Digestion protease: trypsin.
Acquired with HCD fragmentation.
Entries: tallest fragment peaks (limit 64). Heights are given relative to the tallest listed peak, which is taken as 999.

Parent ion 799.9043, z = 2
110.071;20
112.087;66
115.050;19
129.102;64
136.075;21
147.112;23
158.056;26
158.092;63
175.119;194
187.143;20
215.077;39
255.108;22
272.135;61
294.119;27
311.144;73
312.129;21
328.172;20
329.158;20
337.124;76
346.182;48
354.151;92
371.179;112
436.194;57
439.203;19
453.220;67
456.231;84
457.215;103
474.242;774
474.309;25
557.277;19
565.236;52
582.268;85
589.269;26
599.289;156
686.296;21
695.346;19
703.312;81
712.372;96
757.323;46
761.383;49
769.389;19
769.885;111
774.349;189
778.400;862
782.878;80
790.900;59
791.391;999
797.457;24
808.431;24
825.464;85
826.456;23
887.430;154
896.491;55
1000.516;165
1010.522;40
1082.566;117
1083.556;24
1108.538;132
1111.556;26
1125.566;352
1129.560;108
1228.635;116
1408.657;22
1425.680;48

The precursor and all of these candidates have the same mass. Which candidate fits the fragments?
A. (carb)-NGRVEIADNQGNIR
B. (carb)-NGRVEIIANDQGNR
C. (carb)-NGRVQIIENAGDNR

Answer: B, (carb)-NGRVEIIANDQGNR. For the b and y ions, the match counts are 10 for A, 18 for B and 6 for C.

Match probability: 99%
Fragment matches:
imm. R-NH3	112.087
b1	158.056
y1-NH3	158.092
y1	175.119
b2	215.077
y2-NH3	272.135
y3-H2O	328.172
y3-NH3	329.158
y3	346.182
b3-NH3	354.151
b3	371.179
b4-NH3	453.220
y4-H2O	456.231
y4-NH3	457.215
y4	474.242
b5-NH3	582.268
y5	589.269
b5	599.289
b6-NH3	695.346
y6	703.312
b6	712.372
y7-NH3	757.323
y7	774.349
prec-H2O 2+	790.900
prec-NH3 2+	791.391
a7	797.457
b7-NH3	808.431
b7	825.464
y8	887.430
b8	896.491
y9	1000.516
b10-NH3	1108.538
y10-H2O	1111.556
b10	1125.566
y10	1129.560
y11	1228.635